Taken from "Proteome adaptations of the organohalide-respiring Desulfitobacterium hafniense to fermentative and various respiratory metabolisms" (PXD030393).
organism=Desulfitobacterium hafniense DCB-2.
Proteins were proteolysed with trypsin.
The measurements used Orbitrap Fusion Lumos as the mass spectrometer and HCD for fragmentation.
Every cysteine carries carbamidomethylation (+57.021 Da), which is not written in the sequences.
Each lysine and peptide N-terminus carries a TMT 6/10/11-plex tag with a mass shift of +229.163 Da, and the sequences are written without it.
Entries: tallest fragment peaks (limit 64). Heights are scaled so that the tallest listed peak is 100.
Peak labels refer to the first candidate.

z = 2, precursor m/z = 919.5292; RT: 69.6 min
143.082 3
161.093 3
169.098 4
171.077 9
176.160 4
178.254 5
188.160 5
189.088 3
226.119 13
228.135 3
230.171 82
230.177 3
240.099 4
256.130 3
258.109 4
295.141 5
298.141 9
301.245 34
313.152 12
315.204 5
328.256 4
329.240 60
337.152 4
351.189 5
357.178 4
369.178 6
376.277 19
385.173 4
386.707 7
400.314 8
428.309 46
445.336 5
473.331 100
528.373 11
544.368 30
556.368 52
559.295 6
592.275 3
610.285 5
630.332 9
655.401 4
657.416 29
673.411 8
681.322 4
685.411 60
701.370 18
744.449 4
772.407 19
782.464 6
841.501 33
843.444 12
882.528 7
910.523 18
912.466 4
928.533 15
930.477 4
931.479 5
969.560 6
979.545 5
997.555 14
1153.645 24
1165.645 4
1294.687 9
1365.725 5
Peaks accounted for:
m/z 169.098: int. PA
m/z 226.119: int. PQ
m/z 228.135: int. VQ
m/z 230.171: tag ion
m/z 240.099: int. QE-H2O
m/z 256.130: int. SPA
m/z 258.109: int. QE
m/z 295.141: int. PQS-H2O
m/z 298.141: int. PAE
m/z 301.245: a1+
m/z 313.152: int. PQS
m/z 329.240: b1+
m/z 357.178: int. VQE
m/z 369.178: int. PAEA
m/z 376.277: y1+
m/z 385.173: int. SPAE
m/z 400.314: a2+
m/z 428.309: b2+
m/z 473.331: y2+
m/z 528.373: a3+
m/z 544.368: y3+
m/z 556.368: b3+
m/z 610.285: int. PQSPAE
m/z 655.401: y4-H2O+
m/z 657.416: a4+
m/z 673.411: y4+
m/z 685.411: b4+
m/z 744.449: y5+
m/z 782.464: b5+
m/z 841.501: y6+
m/z 882.528: a6+
m/z 910.523: b6+
m/z 928.533: y7+
m/z 969.560: a7+
m/z 979.545: b7-H2O+
m/z 997.555: b7+
m/z 1153.645: y9+
m/z 1165.645: b9+
m/z 1294.687: b10+
m/z 1365.725: b11+
Best candidate: VVQEPQSPAEAPK
How sure: 99%
Runners-up: none found
Error: +4.8 ppm
Explained intensity: 84%
Bond coverage: 12 of 12
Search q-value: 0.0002
From protein: Acetyl-CoA carboxylase, biotin carboxyl carrier protein (Dhaf_3508, B8FQ65)
Position in protein: 530-542
Protein's organism: Desulfitobacterium hafniense
Observed mass: 1837.044 Da
Order taken from the database: none